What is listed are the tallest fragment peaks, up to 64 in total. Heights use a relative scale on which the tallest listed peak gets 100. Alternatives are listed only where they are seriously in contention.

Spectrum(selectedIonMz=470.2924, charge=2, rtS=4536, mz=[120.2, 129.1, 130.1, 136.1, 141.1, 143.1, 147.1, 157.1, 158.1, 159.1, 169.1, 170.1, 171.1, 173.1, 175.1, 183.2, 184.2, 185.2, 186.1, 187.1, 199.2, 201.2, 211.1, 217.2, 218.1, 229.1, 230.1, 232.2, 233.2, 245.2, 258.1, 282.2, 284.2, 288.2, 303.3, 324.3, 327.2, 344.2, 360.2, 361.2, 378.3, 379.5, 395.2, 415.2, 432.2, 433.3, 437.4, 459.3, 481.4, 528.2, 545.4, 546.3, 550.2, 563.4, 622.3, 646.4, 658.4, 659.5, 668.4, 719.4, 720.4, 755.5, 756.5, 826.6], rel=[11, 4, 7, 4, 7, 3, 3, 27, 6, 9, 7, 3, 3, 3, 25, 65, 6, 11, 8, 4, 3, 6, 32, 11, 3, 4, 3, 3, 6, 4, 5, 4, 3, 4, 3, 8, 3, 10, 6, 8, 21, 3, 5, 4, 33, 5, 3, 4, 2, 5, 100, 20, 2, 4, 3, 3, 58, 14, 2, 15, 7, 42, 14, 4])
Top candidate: LAPLLAWR
Conf.: 99%
Modified residues: none; Calculated mass: 938.5702 Da; Error: +0.1 ppm; Bonds covered: 7 of 7; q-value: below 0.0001; Source protein: Putative ESX-1 scaffolding and assembly protein SaeA (saeA, A0QNH4); Taxon: Mycolicibacterium smegmatis; Neutral mass: 938.570 Da; Order not fixed by the main ion series: none
Ion assignments: a2 or y1-18 157.1 | imm. W 159.1 | y1 175.1 | b2 185.2 | b3 282.2 | y2-17 344.2 | y2 361.2 | y6^2 378.3 | b4 395.2 | y3-17 415.2 | y3 432.2 | y3 iso1 433.3 | y4 545.4 | y4 iso1 546.3 | y5 658.4 | y5 iso1 659.5 | y6 755.5 | y6 iso1 756.5 | y7 826.6

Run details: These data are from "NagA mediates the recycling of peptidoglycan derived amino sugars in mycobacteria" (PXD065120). The biological material was derived from Mycolicibacterium smegmatis. The proteins were cleaved with trypsin. What were the spectra measured on? Orbitrap Fusion. Fragment m/z values are accurate only to about 0.5.